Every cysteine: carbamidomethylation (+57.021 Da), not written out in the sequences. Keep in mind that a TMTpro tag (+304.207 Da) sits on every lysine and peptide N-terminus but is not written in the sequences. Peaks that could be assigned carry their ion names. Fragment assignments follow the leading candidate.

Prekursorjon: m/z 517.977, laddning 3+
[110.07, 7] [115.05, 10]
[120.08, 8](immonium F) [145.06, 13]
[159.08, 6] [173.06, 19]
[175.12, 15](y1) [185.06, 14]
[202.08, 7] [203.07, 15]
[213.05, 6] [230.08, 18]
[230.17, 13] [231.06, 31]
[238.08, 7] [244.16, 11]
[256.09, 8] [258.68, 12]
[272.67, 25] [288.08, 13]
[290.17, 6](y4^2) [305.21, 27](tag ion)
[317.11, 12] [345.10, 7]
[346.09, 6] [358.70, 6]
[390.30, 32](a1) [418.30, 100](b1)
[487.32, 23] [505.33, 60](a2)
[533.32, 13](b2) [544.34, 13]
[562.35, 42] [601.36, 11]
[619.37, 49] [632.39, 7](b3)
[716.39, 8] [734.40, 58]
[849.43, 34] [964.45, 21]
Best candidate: IDVLLDTFRR (prob. 98%)
Elemental formula: C64[13C]7H119N17[15N]2O19

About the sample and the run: Biological source: Homo sapiens. Digest: trypsin. Instrument and fragmentation method: Orbitrap Exploris 480, HCD.